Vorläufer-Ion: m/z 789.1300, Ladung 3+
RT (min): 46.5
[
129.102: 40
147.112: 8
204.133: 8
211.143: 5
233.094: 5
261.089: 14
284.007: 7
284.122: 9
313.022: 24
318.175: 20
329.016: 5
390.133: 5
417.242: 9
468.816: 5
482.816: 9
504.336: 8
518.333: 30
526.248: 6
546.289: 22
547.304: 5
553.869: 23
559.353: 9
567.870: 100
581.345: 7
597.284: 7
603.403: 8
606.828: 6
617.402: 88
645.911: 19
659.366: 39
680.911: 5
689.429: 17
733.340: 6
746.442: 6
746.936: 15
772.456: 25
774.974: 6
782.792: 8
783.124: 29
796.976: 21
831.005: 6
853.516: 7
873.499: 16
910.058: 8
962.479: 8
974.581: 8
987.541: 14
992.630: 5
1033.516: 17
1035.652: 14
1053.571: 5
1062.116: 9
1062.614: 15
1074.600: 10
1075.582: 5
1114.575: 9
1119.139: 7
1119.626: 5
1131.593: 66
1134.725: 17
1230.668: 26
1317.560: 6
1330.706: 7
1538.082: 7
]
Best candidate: KIKDRLPLAVVGSNTIIEVNGK picked at isotope +1 - 0.90
Monoisotopic mass: 2363.3900 Da
Cleavages seen: 15 of 21
From protein: Septin-7 (SEPTIN7, Q16181)
Neutral mass: 2364.368 Da (M+1 peak)
Order not shown by the fragments: K1-I2, K3-L8
Fragment assignments:
147.112	y1
204.133	y2
318.175	y3
417.242	y4
546.289	y5
659.366	y6
772.456	y7
873.499	y8
987.541	y9
1131.593	y11
1230.668	y12
1062.116	y20 2+
482.816	b8 2+
1035.652	b9
518.333	b9 2+
1134.725	b10
567.870	b10 2+
617.402	b11 2+
645.911	b12 2+
689.429	b13 2+
746.442	b14 2+
796.976	b15 2+
853.516	b16 2+
910.058	b17 2+
974.581	b18 2+
129.102	y1-H2O
1114.575	y11-NH3
606.828	y12-H2O 2+
559.353	b10-NH3 2+
680.911	b13-NH3 2+
782.792	precursor-H2O 3+
783.124	precursor-NH3 3+
211.143	internal LP
1062.614	y20 2+ isotope

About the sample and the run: The sample originates from Homo sapiens. Proteolysis was carried out with trypsin. Peptides were fragmented with HCD.